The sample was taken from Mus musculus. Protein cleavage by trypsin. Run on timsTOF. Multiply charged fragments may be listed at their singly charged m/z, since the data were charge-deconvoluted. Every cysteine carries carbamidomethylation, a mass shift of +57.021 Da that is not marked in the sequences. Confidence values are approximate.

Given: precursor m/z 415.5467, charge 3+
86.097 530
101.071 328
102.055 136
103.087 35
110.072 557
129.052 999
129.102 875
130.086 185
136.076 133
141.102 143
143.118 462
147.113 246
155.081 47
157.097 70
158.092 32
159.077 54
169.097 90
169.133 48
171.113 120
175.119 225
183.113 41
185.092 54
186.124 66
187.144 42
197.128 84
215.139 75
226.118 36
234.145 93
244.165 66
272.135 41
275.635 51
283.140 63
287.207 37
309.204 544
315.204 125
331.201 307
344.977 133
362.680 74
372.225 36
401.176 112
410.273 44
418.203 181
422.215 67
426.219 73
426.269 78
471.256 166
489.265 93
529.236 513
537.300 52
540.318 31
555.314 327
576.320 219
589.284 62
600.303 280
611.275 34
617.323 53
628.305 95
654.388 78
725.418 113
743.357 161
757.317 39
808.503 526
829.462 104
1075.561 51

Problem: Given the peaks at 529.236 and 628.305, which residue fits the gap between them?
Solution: That is a gap of 99.069, so it matches valine (V) (residue mass 99.068).

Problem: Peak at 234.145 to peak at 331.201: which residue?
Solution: Gap 97.056: proline (P), residue mass 97.053.

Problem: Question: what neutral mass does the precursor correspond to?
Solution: A neutral mass of 1243.618 Da follows from (m/z − 1.00728) × 3.

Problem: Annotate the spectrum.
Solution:
129.102,y1-H2O
529.236,b4
101.071,imm Q
331.201,y3
600.303,y6-NH3
147.113,y1
130.086,y1-NH3
471.256,y5-H2O
102.055,imm E
401.176,b3
628.305,b5
234.145,y2
489.265,y5
157.097,y3-H2O²⁺
617.323,y6
272.135,b2
611.275,b5-NH3

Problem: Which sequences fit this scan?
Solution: RDEQVQGTPSK
P(correct): 99%

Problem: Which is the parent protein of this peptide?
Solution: Neuroendocrine convertase 1 (Pcsk1, P63239), residues 655 to 665.